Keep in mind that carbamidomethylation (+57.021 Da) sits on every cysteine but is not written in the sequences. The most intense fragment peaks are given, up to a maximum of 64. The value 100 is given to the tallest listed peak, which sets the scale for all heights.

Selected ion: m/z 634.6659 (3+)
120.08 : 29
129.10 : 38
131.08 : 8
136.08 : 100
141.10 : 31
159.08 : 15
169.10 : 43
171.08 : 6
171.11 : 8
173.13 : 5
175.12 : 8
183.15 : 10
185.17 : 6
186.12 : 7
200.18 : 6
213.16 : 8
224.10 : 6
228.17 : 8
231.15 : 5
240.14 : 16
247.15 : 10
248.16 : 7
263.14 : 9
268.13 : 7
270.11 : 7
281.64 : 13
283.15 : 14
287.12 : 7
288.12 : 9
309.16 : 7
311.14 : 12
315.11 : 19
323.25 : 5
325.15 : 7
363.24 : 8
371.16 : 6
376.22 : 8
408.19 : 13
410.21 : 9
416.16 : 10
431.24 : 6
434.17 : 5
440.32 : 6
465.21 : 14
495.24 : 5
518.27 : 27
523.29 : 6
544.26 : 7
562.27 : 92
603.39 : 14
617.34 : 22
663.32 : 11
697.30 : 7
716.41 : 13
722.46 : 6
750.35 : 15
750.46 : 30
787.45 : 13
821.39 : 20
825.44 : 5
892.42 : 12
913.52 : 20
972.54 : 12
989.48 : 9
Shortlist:
1) KVIVYFYPAASTPGCTK [0.99]
PTMs: only the fixed ones
Chemical formula: C89H136N20O24S
Neutral mass: 1900.976 Da
Ions assigned:
- Y immonium, 136.08
- y5, 562.27
- internal-PA, 169.10
- y1-H2O, 129.10
- internal-PA-CO, 141.10
- b6, 750.46
- F immonium, 120.08
- y8, 821.39
- b7, 913.52
- internal-PGC, 315.11
- internal-PAA, 240.14
- y7, 750.35
- internal-AS, 159.08
- y4, 465.21
- b5, 603.39
- internal-YF-CO, 283.15
- y3, 408.19
- y5^2, 281.64
- y9, 892.42
- internal-YF, 311.14
- y6, 663.32
- internal-TPGC, 416.16
- internal-VYF, 410.21
- y10, 989.48
- internal-VY, 263.14
- internal-IVY, 376.22
- b2, 228.17
- internal-VI, 213.16
- internal-AS-CO, 131.08
- y2, 248.16
- y5-H2O, 544.26
- b4, 440.32
- a6, 722.46
- internal-IVYF, 523.29
- a2, 200.18
- y4-H2O^2, 224.10
- internal-VI-CO, 185.17
- b3-H2O, 323.25
- y10^2, 495.24

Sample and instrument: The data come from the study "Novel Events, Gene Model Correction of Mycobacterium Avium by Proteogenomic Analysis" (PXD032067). Sample: Mycobacterium avium 104. Experimental condition: strain: 104 (cyan fluorescent protein plasmid); material: cells (cell pellet lysate); medium: 7H9 with albumin dextrose catalase, glycerol, Tween80, kanamycin; time: mid-log phase. Enzyme: trypsin. For these measurements the instrument was Orbitrap Fusion.